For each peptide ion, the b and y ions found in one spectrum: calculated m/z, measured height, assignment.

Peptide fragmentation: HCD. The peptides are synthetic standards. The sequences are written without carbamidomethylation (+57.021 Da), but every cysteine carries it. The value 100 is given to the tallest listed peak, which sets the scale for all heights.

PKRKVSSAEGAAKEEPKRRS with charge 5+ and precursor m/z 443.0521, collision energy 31
(305.213, 23%) [b5++]
(322.204, 69%) [y5++]
(343.865, 8%) [y8+++]
(367.544, 31%) [y9+++]
(386.725, 23%) [y6++]
(391.223, 15%) [y10+++]
(410.230, 69%) [y11+++]
(427.764, 38%) [b8++]
(451.246, 100%) [y7++]
(453.244, 8%) [y12+++]
(476.923, 15%) [y13+++]
(492.285, 38%) [b9++]
(505.934, 15%) [y14+++]
(510.351, 8%) [b4]
(515.294, 85%) [y8++]
(520.796, 85%) [b10++]
(523.618, 15%) [b15+++]
(534.945, 23%) [y15+++]
(550.812, 92%) [y9++]
(556.315, 62%) [b11++]
(586.331, 15%) [y10++]
(591.833, 23%) [b12++]
(614.841, 62%) [y11++]
(679.363, 23%) [y12++]
(714.881, 15%) [y13++]

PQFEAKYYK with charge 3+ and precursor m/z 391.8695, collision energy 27
(147.113, 59%) [y1]
(226.119, 100%) [b2]
(237.123, 5%) [y3++]
(301.171, 15%) [y4++]
(310.176, 56%) [y2]
(336.689, 100%) [y5++]
(373.187, 49%) [b3]
(401.211, 5%) [y6++]
(432.716, 15%) [b7++]
(473.239, 100%) [y3]
(474.745, 54%) [y7++]
(502.230, 46%) [b4]
(514.248, 7%) [b8++]
(538.774, 17%) [y8++]
(573.267, 15%) [b5]
(601.334, 20%) [y4]
(672.372, 29%) [y5]
(701.362, 7%) [b6]
(801.414, 17%) [y6]
(864.425, 2%) [b7]
(948.483, 5%) [y7]

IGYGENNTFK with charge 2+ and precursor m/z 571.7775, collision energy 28
(147.113, 6%) [y1]
(171.113, 19%) [b2]
(294.181, 5%) [y2]
(334.176, 4%) [b3]
(391.198, 1%) [b4]
(395.229, 4%) [y3]
(486.725, 37%) [y8++]
(509.272, 3%) [y4]
(515.235, 4%) [y9++]
(623.315, 14%) [y5]
(752.357, 13%) [y6]
(809.379, 74%) [y7]
(972.442, 37%) [y8]
(1029.464, 100%) [y9]

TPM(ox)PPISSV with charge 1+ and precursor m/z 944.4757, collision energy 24
(346.143, 2%) [b3]
(443.196, 4%) [b4]
(502.287, 3%) [y5]
(599.340, 100%) [y6]
(653.333, 21%) [b6]
(740.365, 14%) [b7]
(746.375, 29%) [y7]
(827.397, 8%) [b8]
(843.428, 5%) [y8]